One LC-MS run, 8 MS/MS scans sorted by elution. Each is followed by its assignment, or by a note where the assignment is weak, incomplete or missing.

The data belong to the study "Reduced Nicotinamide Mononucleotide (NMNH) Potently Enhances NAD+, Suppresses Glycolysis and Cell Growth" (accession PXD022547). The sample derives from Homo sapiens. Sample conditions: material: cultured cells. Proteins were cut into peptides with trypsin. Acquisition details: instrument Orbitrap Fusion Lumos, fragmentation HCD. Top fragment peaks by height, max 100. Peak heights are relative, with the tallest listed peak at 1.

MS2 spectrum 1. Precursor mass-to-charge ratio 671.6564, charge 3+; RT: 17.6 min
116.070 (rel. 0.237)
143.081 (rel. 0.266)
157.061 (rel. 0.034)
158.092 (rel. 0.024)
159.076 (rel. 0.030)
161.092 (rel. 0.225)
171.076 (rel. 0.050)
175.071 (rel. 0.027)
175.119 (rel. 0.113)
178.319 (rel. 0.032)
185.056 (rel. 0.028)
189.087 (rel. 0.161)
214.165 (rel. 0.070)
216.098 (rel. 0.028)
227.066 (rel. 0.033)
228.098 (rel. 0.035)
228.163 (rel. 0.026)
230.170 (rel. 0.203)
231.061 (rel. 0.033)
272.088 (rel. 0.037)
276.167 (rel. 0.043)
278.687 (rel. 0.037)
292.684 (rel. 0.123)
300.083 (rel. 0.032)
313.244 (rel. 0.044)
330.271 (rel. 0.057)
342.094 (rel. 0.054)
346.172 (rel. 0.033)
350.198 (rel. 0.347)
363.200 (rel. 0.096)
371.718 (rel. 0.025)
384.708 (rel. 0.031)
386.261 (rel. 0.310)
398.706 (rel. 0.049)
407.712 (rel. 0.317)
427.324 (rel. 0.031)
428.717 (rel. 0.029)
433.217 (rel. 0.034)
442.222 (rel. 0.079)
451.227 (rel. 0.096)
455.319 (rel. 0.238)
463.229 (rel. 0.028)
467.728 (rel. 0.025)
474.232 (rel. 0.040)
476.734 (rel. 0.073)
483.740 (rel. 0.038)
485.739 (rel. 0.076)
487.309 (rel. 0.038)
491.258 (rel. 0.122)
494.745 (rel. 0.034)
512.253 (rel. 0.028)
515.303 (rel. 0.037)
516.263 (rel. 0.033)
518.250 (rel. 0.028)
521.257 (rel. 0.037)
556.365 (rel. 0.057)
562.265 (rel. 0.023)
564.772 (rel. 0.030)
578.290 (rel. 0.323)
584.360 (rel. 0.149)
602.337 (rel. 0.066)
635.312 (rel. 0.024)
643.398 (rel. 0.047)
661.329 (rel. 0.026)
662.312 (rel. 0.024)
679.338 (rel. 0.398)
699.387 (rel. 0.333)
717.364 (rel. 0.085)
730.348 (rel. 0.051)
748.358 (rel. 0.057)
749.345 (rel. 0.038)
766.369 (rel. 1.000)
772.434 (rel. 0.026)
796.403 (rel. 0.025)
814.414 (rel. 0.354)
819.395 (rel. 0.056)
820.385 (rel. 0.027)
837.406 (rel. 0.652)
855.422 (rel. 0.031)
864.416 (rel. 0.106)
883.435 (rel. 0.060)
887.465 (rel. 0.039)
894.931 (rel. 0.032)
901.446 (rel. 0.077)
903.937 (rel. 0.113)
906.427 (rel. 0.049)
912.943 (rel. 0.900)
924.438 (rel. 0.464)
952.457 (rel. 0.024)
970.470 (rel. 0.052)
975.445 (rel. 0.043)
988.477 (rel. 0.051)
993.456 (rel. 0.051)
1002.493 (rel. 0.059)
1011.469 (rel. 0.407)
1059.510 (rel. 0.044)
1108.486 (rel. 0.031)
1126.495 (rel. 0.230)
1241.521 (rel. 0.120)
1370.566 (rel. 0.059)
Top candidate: STPK[+229.1629]EDDSSASTSQSTR
Certainty: very strong
Fragment matches:
internal-SS-H2O 157.061
y1-NH3 158.092
internal-SA 159.076
a2 161.092
b2-H2O 171.076
internal-SS 175.071
y1 175.119
b2 189.087
internal-SQ 216.098
intact tag 230.170
internal-DD 231.061
y2 276.167
y3-NH3 346.172
y3 363.200
internal-PK[+229.1629]-CO 427.324
internal-PK[+229.1629] 455.319
y4-NH3 474.232
internal-K[+229.1629]E 487.309
y4 491.258
internal-TPK[+229.1629] 556.365
y5 578.290
internal-PK[+229.1629]E 584.360
internal-K[+229.1629]ED 602.337
b4 643.398
y6-H2O 661.329
y6-NH3 662.312
y6 679.338
internal-PK[+229.1629]ED 699.387
internal-K[+229.1629]EDD 717.364
y7-H2O 748.358
y7-NH3 749.345
y7 766.369
b5 772.434
internal-PK[+229.1629]EDD 814.414
y8-H2O 819.395
y8-NH3 820.385
y8 837.406
y14++ 864.416
b6 887.465
internal-PK[+229.1629]EDDS 901.446
y15-H2O++ 903.937
y9-H2O 906.427
y15++ 912.943
y9 924.438
y10-H2O 993.456
b7 1002.493
y10 1011.469
y11-H2O 1108.486
y11 1126.495
y12 1241.521
y13 1370.566

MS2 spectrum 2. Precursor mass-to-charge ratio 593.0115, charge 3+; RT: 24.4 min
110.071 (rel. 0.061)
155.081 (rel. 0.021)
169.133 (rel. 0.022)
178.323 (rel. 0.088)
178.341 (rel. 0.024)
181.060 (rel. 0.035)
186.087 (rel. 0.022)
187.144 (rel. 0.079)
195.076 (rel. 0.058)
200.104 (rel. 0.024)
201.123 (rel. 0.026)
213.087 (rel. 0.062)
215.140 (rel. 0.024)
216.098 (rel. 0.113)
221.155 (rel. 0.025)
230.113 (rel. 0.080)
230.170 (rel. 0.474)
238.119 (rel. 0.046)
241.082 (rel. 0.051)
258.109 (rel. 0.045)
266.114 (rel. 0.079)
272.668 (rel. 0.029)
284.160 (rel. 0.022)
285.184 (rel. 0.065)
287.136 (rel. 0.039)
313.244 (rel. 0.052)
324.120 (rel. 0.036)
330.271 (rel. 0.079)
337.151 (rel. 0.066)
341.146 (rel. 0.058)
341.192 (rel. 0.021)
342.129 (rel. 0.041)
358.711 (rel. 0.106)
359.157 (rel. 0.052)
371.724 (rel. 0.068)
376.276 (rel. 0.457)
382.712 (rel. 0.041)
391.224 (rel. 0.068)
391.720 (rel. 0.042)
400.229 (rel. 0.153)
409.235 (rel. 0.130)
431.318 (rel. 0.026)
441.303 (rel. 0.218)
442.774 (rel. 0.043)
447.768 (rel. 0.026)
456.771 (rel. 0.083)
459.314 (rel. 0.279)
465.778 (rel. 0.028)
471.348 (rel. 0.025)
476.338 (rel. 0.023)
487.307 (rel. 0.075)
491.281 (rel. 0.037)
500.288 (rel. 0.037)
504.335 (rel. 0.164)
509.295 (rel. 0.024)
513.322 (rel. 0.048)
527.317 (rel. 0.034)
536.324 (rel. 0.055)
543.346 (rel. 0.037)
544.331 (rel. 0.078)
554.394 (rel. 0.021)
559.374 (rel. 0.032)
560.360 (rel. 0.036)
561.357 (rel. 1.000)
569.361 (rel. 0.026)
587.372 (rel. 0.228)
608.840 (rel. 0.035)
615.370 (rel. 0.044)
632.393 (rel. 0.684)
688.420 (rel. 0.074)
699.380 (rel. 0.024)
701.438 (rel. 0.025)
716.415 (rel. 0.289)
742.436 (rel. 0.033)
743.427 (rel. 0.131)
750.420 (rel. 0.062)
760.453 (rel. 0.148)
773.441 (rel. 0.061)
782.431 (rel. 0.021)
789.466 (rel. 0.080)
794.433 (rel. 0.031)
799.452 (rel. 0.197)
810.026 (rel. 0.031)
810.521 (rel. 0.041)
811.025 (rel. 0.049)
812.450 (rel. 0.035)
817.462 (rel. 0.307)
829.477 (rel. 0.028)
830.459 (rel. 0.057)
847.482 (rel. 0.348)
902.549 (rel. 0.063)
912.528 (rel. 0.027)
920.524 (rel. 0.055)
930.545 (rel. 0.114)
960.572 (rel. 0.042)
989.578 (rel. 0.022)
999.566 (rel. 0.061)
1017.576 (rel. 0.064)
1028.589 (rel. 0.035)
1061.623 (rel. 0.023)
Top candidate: [+229.1629]-KTQETLSQAGQK[+229.1629]
Certainty: weak
Other candidates: K[+229.1629]TQETLSQAGQK[+229.1629] - weak
Fragment matches (best match):
internal-GQ 186.087
internal-TL-CO 187.144
internal-QA 200.104
internal-LS 201.123
internal-TL 215.140
internal-SQ 216.098
b2-H2O++ 221.155
internal-TQ 230.113
intact tag 230.170
internal-QE 258.109
y3-NH3++ 272.668
b3-H2O++ 285.184
internal-SQA 287.136
a1 330.271
internal-TQE-H2O 341.146
b4++ 358.711
internal-TQE 359.157
y1 376.276
b5-H2O++ 400.229
b5++ 409.235
a2 431.318
b2-H2O 441.303
b6-H2O++ 456.771
b2 459.314
b6++ 465.778
y2-NH3 487.307
b7-H2O++ 500.288
y2 504.335
b7++ 509.295
y3-H2O 543.346
y3-NH3 544.331
a3 559.374
y3 561.357
b3-H2O 569.361
b3 587.372
b9++ 608.840
y4-NH3 615.370
y4 632.393
a4 688.420
b4 716.415
y5-NH3 743.427
y5 760.453
a5 789.466
b5-H2O 799.452
b5 817.462
y6-H2O 829.477
y6-NH3 830.459
y6 847.482
a6 902.549
b6-H2O 912.528
b6 930.545
y7 960.572
a7 989.578
b7-H2O 999.566
b7 1017.576
y8 1061.623

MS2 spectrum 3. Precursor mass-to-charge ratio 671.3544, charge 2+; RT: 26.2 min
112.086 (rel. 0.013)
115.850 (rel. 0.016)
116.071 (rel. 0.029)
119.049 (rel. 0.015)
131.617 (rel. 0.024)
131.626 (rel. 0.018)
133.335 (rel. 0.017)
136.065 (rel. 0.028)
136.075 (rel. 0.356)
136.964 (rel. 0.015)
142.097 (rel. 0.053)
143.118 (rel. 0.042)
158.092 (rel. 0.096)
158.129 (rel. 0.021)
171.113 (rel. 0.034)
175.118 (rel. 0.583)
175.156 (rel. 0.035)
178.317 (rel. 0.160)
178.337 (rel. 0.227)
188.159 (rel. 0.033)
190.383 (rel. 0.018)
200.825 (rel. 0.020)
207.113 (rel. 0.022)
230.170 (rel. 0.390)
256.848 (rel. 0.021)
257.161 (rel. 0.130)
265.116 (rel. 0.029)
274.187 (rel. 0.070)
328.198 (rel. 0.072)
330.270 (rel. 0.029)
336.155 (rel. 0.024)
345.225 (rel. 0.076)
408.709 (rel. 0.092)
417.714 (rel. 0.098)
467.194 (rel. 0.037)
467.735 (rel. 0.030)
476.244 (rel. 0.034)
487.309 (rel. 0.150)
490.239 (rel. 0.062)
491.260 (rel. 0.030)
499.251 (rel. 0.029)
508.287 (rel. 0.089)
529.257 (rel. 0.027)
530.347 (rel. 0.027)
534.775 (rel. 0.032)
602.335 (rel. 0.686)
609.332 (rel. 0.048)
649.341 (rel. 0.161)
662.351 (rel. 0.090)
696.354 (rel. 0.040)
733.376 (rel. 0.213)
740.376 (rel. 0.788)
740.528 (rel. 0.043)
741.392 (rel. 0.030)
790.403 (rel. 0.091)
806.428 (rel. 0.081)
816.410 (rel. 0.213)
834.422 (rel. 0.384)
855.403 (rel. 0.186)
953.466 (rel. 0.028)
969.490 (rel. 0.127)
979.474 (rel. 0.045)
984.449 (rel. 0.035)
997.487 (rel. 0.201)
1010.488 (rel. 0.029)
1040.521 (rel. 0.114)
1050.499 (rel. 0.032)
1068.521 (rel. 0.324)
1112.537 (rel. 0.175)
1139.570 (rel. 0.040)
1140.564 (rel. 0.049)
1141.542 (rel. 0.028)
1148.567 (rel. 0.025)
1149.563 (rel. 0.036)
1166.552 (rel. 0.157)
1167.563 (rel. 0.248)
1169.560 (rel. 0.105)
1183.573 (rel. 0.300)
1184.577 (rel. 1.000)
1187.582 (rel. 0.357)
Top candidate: [+229.1629]-KEDMTYAVR
Certainty: moderate
Other candidates: K[+229.1629]EDMTYAVR - very weak
Fragment matches (best match):
immonium R-NH3 112.086
immonium Y 136.075
internal-AV-CO 143.118
y1-NH3 158.092
internal-AV 171.113
y1 175.118
intact tag 230.170
y2-NH3 257.161
y2 274.187
y3-NH3 328.198
a1 330.270
internal-TYA 336.155
y3 345.225
b5-H2O++ 408.709
b5++ 417.714
internal-MTYA 467.194
b2 487.309
b6-H2O++ 490.239
y4-NH3 491.260
b6++ 499.251
y4 508.287
b3 602.335
y5 609.332
precursor-H2O++ 662.351
b4 733.376
y6 740.376
a5 806.428
b5-H2O 816.410
b5 834.422
y7 855.403
a6 969.490
b6-H2O 979.474
y8 984.449
b6 997.487
a7 1040.521
b7 1068.521

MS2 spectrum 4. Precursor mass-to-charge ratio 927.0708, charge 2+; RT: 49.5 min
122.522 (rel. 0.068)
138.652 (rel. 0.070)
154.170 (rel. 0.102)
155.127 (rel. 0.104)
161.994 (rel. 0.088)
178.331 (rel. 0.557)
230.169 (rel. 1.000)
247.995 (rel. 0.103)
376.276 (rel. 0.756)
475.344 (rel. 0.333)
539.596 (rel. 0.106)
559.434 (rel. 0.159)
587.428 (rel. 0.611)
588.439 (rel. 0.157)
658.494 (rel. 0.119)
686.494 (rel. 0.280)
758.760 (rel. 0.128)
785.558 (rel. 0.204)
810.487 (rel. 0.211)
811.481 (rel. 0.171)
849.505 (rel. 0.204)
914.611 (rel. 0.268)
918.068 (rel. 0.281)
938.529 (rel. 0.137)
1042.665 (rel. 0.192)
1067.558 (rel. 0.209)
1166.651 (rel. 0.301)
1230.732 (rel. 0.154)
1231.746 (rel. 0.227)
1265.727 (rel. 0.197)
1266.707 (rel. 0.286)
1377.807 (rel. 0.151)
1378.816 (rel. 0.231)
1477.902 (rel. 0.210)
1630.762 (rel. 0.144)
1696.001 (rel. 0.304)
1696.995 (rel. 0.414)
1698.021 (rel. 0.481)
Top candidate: [+229.1629]-K[+229.1629]VVEQGMFVK[+229.1629] picked at isotope +1
Certainty: very strong
Fragment matches:
intact tag 230.169
y1 376.276
y2 475.344
a1 559.434
b1 587.428
a2 658.494
b2 686.494
b3 785.558
y5 810.487
b4 914.611
precursor-NH3++ 918.068
y6 938.529
b5 1042.665
y7 1067.558
y8 1166.651
b7 1230.732
b7 13C 1231.746
y9 1265.727
b8 1377.807
b8 13C 1378.816

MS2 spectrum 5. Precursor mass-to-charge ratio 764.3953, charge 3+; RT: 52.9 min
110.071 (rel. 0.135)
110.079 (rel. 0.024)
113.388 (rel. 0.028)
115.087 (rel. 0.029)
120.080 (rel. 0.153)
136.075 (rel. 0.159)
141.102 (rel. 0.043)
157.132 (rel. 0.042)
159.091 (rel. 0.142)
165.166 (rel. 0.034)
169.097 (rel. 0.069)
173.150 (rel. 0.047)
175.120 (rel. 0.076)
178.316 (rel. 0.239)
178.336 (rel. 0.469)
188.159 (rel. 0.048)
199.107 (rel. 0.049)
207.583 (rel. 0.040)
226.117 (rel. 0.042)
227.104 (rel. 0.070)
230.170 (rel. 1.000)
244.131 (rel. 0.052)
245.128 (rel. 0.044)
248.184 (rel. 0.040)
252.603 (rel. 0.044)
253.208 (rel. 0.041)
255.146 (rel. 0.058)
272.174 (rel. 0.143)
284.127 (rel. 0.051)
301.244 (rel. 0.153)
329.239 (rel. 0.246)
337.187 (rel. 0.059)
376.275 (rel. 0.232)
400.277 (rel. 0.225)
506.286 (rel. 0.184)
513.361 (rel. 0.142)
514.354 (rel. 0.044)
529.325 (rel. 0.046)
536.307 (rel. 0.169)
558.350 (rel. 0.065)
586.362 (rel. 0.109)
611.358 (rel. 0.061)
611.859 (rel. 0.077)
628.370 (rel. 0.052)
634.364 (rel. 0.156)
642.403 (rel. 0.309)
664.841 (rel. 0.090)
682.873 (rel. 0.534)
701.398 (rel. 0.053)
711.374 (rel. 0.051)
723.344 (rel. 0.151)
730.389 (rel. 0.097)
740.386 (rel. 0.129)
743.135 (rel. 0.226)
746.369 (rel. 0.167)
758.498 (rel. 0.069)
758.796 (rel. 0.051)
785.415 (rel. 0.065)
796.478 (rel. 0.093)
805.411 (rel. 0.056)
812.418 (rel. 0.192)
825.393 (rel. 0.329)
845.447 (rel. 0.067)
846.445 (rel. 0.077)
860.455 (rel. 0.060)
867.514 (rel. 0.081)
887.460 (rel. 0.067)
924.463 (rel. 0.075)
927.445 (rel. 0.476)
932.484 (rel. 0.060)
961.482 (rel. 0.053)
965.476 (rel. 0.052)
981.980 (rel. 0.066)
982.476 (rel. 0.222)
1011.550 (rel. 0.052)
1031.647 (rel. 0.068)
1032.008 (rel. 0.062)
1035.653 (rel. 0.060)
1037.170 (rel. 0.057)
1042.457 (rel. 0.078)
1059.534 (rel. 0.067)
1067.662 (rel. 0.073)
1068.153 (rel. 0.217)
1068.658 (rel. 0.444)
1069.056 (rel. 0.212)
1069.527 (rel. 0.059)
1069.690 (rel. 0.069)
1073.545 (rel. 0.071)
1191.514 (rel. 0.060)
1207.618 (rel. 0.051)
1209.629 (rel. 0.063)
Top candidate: [+229.1629]-VAIEPGAPREN[+0.9840]DEFC[+57.0215]K[+229.1629]
Certainty: very strong
Fragment matches:
immonium F 120.080
internal-PGA 226.117
intact tag 230.170
internal-EPG 284.127
a1 301.244
b1 329.239
y1 376.275
b2 400.277
b3 513.361
y2 536.307
b4 642.403
b11++ 682.873
b12++ 740.386
b6 796.478
y4 812.418
y12++ 825.393
b7 867.514
y5 927.445
y15++ 981.980

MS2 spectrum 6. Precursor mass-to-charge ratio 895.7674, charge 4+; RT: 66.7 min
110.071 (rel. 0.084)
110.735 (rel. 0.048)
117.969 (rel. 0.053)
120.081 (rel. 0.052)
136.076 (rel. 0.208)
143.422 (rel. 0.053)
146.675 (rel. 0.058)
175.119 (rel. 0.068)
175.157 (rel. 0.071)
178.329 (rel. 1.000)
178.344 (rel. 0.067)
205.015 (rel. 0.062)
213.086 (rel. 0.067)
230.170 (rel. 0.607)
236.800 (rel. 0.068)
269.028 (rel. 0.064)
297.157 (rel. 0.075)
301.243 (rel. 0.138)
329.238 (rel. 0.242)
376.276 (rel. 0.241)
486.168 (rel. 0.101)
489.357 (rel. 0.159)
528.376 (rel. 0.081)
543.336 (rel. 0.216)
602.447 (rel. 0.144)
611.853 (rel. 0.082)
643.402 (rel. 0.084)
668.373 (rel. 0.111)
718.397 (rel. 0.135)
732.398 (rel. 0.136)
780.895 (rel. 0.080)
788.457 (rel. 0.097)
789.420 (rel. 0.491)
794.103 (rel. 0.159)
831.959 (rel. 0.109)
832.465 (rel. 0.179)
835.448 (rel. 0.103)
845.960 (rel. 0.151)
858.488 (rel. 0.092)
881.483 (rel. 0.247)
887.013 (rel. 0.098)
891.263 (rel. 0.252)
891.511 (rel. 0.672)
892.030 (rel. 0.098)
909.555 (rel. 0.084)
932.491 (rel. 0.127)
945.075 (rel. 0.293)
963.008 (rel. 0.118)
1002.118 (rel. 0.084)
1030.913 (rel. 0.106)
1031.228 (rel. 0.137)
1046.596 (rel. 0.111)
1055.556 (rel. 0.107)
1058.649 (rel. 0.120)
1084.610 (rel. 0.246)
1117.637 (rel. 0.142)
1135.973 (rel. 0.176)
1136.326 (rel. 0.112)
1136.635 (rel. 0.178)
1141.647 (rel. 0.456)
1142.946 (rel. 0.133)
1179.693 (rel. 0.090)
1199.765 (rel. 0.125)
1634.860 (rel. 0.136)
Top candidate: [+229.1629]-VNEYK[+229.1629]ENQNIAYVSLRPAQTTVLIK[+229.1629] picked at isotope +1
Certainty: very strong
Fragment matches:
immonium Y 136.076
intact tag 230.170
internal-PAQ 297.157
a1 301.243
b1 329.238
y1 376.276
y2 489.357
y8-NH3++ 543.336
y3 602.447
b7++ 668.373
b8++ 732.398
b9-NH3++ 780.895
b9++ 789.420
b16+++ 794.103
b10++ 845.960
b11++ 881.483
precursor-NH3++++ 891.263
precursor-NH3++++ 13C 891.511
y14++ 909.555
y15++ 945.075
b12++ 963.008
b23+++ 1030.913
y17++ 1058.649
y19++ 1179.693
y9 1199.765

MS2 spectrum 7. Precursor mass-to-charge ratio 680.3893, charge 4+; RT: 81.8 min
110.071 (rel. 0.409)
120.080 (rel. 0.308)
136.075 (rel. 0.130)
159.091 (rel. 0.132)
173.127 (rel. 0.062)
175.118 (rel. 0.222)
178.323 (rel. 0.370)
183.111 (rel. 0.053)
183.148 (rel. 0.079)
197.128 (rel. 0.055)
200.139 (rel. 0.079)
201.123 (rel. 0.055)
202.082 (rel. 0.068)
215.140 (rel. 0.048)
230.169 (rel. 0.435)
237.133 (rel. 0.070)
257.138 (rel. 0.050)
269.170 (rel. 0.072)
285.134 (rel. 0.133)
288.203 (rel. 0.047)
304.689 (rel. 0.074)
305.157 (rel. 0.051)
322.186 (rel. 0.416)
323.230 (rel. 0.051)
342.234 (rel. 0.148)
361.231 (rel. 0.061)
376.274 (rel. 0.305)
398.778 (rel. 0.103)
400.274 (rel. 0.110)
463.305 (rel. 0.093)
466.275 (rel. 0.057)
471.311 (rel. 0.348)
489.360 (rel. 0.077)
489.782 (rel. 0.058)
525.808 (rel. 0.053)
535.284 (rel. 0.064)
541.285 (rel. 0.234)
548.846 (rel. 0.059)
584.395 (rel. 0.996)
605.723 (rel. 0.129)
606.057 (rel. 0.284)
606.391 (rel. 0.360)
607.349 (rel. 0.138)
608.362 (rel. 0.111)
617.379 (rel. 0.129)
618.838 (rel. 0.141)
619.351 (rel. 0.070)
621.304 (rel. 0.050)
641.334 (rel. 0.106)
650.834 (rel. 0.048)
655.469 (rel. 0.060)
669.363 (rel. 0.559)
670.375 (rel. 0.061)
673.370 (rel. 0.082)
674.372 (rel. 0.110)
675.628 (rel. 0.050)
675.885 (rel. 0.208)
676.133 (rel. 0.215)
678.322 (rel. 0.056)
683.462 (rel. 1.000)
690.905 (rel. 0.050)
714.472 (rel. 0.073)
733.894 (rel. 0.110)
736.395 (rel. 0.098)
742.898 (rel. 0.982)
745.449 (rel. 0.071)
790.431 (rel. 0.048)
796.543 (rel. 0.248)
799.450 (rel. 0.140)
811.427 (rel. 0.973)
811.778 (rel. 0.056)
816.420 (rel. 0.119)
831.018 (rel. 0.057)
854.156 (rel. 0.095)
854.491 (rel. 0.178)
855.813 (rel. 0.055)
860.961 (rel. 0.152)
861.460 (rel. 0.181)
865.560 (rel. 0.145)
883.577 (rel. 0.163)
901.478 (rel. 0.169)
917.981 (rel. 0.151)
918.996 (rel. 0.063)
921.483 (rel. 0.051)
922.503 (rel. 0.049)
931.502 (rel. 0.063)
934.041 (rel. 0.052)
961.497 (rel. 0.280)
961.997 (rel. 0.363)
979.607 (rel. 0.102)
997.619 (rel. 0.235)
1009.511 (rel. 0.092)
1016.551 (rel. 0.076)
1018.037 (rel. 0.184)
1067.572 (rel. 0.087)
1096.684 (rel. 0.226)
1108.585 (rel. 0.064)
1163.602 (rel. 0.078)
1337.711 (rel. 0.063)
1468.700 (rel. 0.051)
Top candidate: [+229.1629]-GLALVLSNVHFTGEK[+229.1629]ELEFR picked at isotope +1
Certainty: very strong
Fragment matches:
immonium H 110.071
immonium F 120.080
internal-LS-CO 173.127
y1 175.118
internal-LS-H2O 183.111
internal-LS 201.123
internal-SN 202.082
intact tag 230.169
internal-VH 237.133
internal-HF-CO 257.138
internal-HF 285.134
y2-NH3 305.157
y2 322.186
b2 400.274
b3 471.311
y6++ 525.808
y11+++ 541.285
b4 584.395
b10++ 617.379
y8++ 618.838
y14+++ 641.334
a5 655.469
y9++ 669.363
internal-GEK[+229.1629]E 673.370
internal-GEK[+229.1629]E 13C 674.372
precursor-H2O++++ 675.628
precursor-NH3++++ 675.885
precursor-NH3++++ 13C 676.133
b5 683.462
b11++ 690.905
y10-H2O++ 733.894
y10++ 742.898
b6 796.543
b18+++ 799.450
y11++ 811.427
y12++ 860.961
y12++ 13C 861.460
b7-H2O 865.560
b7 883.577
y13++ 917.981
y14++ 961.497
y14++ 13C 961.997
b8-H2O 979.607
b8 997.619
y15++ 1018.037
y16++ 1067.572
b9 1096.684
y9 1337.711

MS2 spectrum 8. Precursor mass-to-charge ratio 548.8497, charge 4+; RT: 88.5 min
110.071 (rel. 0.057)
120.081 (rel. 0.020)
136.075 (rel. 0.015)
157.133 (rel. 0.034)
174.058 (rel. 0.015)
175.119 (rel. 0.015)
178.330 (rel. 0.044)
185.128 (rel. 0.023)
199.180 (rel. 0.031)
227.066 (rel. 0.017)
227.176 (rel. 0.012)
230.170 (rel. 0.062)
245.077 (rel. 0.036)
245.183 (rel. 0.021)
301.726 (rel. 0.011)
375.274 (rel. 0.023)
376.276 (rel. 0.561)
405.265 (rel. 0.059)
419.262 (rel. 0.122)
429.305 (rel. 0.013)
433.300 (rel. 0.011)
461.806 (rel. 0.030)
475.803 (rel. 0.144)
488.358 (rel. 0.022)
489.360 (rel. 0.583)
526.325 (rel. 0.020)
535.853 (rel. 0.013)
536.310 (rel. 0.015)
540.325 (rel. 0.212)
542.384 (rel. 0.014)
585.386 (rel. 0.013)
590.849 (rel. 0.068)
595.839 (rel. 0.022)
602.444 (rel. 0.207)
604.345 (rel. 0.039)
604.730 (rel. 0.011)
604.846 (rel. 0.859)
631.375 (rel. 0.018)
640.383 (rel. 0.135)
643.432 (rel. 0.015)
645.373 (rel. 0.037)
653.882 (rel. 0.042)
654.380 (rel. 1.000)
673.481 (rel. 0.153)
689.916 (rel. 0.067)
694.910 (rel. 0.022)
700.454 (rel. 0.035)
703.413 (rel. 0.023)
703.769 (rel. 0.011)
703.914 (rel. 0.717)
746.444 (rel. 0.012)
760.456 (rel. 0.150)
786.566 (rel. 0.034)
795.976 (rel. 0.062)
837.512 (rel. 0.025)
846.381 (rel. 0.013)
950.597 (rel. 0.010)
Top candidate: K[+229.1629]ALTGHLEEVVLALLK[+229.1629]
Certainty: weak
Other candidates: [+229.1629]-KALTGHLEEVVLALLK[+229.1629] - weak
Fragment matches (best match):
immonium H 110.071
internal-AL-CO 157.133
internal-AL 185.128
internal-LL-CO 199.180
internal-LL 227.176
intact tag 230.170
y2++ 245.183
y3++ 301.726
y1 376.276
b6++ 419.262
b2 429.305
b7++ 475.803
y2 489.360
b8++ 540.325
b3 542.384
b9-H2O++ 595.839
y3 602.444
b9++ 604.846
b4 643.432
b10-H2O++ 645.373
b10++ 654.380
y4 673.481
b11-H2O++ 694.910
b5 700.454
b11++ 703.914
b12++ 760.456
y5 786.566
b13++ 795.976
b6 837.512
b7 950.597